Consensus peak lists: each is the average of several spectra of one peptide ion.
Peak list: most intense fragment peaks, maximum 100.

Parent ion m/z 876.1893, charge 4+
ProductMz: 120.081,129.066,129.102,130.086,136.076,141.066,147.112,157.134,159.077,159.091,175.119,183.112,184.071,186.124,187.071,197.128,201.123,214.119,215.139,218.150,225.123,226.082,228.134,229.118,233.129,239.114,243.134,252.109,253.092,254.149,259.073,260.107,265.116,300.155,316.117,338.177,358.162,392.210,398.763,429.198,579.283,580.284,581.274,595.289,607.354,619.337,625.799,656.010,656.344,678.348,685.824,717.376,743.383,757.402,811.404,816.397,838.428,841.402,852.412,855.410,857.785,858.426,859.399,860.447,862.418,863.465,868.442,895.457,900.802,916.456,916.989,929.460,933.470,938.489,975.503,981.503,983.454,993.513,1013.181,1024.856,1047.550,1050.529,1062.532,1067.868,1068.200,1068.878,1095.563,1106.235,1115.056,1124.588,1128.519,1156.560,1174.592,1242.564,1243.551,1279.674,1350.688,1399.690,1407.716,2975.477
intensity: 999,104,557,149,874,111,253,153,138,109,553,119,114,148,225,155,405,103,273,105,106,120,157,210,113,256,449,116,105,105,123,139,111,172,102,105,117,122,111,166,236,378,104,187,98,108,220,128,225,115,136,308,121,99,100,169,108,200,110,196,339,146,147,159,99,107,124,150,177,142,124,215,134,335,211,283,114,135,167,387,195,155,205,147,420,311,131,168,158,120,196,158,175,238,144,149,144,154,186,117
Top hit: ADLEMQIENLKEELAYLKKNHEEEMNALR
Estimated confidence: probable
Elemental formula: C150H245N41O51S2
Calculated mass: 3500.7280 Da
Share of listed intensity explained: 23%
Protein match: Keratin, type I cytoskeletal 17 (KRT17, Q04695)
Protein's organism: Homo sapiens
Order taken from the database: I7-K18, H21-E22, E23-L28
Assignments:
- y_1, 175.119
- y_7, 862.418
- y_9, 1128.519
- y_10, 1242.564
- y_11++, 685.824
- y_23++, 1407.716
- y_24+++, 981.503
- y_26+++, 1068.200
- y_28++++, 858.426
- b_2, 187.071
- b_3, 300.155
- b_4, 429.198
- b_15-H2O++, 855.410
- b_17-H2O++, 993.513
- a_2, 159.077
- internal DLE, 358.162
- immonium Y, 136.076
- y_10 iso1, 1243.551

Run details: Sampled organism(s): Homo sapiens. Fragmentation technique: HCD.